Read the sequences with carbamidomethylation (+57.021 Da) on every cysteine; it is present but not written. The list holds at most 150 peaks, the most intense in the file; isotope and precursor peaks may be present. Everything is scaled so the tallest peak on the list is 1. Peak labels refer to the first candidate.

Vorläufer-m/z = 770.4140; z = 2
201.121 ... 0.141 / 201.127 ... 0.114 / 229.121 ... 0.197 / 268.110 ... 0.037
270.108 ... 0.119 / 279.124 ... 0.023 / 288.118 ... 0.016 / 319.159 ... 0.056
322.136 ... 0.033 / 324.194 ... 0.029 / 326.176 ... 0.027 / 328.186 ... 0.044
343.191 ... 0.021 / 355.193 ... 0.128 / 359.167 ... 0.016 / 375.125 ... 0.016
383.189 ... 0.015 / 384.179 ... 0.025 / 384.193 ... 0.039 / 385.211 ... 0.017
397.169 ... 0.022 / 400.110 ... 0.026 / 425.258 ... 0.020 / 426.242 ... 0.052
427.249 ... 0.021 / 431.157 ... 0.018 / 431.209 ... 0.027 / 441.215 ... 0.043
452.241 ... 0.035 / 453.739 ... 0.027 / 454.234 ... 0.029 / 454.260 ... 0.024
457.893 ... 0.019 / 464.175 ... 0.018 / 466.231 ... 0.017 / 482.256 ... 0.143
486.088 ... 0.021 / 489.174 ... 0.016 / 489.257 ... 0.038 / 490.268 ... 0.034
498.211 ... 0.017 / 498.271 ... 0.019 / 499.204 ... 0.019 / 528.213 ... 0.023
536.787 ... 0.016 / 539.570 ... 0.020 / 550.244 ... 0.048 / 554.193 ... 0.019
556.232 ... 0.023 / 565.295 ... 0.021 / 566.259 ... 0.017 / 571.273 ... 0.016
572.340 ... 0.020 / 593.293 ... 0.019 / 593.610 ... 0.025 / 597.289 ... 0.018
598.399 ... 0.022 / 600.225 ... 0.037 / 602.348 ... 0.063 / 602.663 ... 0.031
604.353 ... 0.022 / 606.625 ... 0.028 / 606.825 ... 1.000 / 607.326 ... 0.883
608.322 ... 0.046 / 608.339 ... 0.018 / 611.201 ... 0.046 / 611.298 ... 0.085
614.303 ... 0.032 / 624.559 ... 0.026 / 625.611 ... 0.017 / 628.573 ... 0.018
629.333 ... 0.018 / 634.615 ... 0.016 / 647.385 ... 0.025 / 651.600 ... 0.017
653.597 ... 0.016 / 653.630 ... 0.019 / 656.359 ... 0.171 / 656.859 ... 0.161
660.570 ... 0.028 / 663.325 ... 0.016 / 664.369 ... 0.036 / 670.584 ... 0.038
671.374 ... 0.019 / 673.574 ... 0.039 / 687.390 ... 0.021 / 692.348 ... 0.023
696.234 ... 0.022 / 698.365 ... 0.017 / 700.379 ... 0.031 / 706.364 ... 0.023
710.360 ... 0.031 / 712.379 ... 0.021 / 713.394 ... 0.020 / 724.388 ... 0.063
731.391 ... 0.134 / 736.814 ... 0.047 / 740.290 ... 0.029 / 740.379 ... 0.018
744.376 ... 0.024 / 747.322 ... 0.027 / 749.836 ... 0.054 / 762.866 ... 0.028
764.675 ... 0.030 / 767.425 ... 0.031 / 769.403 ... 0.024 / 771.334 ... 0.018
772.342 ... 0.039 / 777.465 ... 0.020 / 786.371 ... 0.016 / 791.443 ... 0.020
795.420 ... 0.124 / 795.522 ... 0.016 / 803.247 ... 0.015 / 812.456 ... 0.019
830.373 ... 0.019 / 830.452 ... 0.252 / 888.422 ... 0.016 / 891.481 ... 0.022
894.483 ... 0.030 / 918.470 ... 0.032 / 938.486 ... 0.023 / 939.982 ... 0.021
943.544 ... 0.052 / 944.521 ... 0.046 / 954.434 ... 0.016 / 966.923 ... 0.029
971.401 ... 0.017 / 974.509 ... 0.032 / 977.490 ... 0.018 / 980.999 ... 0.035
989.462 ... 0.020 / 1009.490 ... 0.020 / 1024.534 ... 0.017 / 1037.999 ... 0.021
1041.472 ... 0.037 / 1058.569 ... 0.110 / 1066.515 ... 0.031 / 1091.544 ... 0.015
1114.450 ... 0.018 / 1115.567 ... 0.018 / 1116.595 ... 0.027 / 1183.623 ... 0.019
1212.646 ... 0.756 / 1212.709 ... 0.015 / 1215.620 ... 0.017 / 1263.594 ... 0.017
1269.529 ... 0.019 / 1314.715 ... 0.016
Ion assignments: 319.16 y3 +GDK; 489.26 y5 +AV; 602.35 y6 +I; 731.39 y7 +E; 830.45 y8 +V; 943.54 y9 +I; 1058.57 y10 +D; 1212.65 y12 +PG; 606.83 y12++; 656.36 y13++ +V; 229.12 b2 +DI; 328.19 b3 +V; 482.26 b5 +PG; 597.29 b6 +D; 710.36 b7 +I; 938.49 b9 +VE; 713.39 y7-H2O; 812.46 y8-H2O; 692.35 b7-H2O; 201.12 a2; 270.11 PGD internal; 383.19 PGDI internal; 611.30 PGDIVE internal; 607.33 y12++ M+1; 656.86 y13++ M+1
Proposed peptides:
1) DIVPGDIVEIAVGDK (0.99)
Modifications: none
Molecular formula: C68H114N16O24
Share of listed intensity explained: 57%
Bonds covered: 9 of 14
Protein: Calcium-transporting ATPase (ATP2A2, A0AAA9T933)
Residues: 144-158
Precursor neutral mass: 1538.813 Da

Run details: The material is from Bos taurus. Recorded for this sample: strain: Holstein (donor dams); material: pooled embryos; setting: developed in vivo; time: blastocyst. Peptides were generated by digestion with trypsin. MS/MS acquired on timsTOF Pro.